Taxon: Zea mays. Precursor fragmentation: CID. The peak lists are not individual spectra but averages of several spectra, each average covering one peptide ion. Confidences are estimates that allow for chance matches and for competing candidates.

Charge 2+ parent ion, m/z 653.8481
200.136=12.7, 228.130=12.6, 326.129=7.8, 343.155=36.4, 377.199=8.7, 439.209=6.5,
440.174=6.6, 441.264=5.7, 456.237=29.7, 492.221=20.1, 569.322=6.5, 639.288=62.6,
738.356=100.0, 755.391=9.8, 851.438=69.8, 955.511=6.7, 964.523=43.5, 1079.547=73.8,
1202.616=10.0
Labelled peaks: 738.36 = y6, 1079.55 = y9, 851.44 = y7, 639.29 = y5, 964.52 = y8, 343.16 = b3, 456.24 = b4, 492.22 = y4, 200.14 = a2, 228.13 = b2, 377.20 = y3, 326.13 = b3-NH3, 569.32 = b5, 439.21 = b4-NH3, 441.26 = int(DLIV)
Proposed peptide: NLDLIVFDETK, 0.99
Modifications: none; Elemental formula: C59H95N13O20; Monoisotopic mass: 1305.6816 Da; Explained intensity: 94%; Cleavages seen: 7 of 10; Order not shown by the fragments: N1-L2, E9-K11